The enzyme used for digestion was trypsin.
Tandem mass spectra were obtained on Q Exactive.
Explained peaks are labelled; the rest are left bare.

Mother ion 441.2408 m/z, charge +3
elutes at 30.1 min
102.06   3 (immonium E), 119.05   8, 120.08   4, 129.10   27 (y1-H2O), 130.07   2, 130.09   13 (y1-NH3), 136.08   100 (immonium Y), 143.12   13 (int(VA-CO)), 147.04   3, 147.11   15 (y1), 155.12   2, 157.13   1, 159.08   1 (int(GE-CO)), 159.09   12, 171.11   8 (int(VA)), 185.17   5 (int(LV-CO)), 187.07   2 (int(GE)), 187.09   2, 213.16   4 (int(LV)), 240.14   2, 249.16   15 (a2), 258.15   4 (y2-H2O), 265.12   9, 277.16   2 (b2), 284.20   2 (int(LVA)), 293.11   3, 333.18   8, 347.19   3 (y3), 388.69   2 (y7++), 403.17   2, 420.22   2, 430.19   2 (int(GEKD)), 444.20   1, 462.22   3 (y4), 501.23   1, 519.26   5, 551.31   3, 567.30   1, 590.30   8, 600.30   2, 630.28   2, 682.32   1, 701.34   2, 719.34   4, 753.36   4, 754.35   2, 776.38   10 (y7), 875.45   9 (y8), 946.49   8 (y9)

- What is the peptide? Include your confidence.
  1. YLVAVGEKDAEK, probability 99%